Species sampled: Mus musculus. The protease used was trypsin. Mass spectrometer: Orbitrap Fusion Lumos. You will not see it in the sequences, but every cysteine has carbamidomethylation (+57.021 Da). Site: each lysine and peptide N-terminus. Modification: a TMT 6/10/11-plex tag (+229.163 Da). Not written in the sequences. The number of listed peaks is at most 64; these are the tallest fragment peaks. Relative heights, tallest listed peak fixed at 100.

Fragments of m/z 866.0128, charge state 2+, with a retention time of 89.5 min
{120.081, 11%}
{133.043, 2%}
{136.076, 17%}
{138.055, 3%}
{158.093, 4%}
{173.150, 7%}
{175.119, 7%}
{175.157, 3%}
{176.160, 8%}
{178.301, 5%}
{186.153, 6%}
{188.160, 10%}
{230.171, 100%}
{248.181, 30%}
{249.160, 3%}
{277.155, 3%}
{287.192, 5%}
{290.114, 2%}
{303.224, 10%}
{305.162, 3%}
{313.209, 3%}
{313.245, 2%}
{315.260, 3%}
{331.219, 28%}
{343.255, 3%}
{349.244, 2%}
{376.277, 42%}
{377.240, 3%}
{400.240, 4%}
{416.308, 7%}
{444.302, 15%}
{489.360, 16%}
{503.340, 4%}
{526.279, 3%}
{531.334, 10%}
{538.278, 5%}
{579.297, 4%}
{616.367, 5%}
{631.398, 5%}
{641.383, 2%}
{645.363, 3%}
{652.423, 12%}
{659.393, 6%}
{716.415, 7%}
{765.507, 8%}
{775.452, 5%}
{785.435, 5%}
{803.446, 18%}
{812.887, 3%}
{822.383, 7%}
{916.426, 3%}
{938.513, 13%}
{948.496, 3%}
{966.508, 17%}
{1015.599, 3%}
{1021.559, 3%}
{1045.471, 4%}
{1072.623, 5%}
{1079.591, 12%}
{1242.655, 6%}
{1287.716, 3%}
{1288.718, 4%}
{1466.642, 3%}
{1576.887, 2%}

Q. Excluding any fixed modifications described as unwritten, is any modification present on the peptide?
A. No modification to report.

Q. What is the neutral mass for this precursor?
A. (m/z − 1.00728) × 2 = 1730.011 Da.

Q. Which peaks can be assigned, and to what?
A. immonium Y (136.076), whole tag (230.171), internal YL-CO (249.160), internal YL (277.155), a1 (303.224), b1 (331.219), y1 (376.277), a2 (416.308), b2 (444.302), y2 (489.360), a3 (503.340), b3 (531.334), a4 (631.398), b4-H2O (641.383), y3 (652.423), b4 (659.393), b5 (716.415), y4 (765.507), a6 (775.452), b6-H2O (785.435), b6 (803.446), a7 (938.513), b7-H2O (948.496), b7 (966.508), y6 (1015.599), y7 (1072.623), b8 (1079.591), b9 (1242.655), y9 (1287.716), y9 M+1 (1288.718)

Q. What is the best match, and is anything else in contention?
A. TLSQGSYLYLK (prob. 99%)

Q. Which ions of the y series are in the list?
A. y1, y2, y3, y4, y6, y7 and y9.

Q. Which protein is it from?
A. Protein TANC2 (Tanc2, A2A690), residues 648 to 658.

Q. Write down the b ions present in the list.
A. b1, b2, b3, b4, b5, b6, b7, b8 and b9.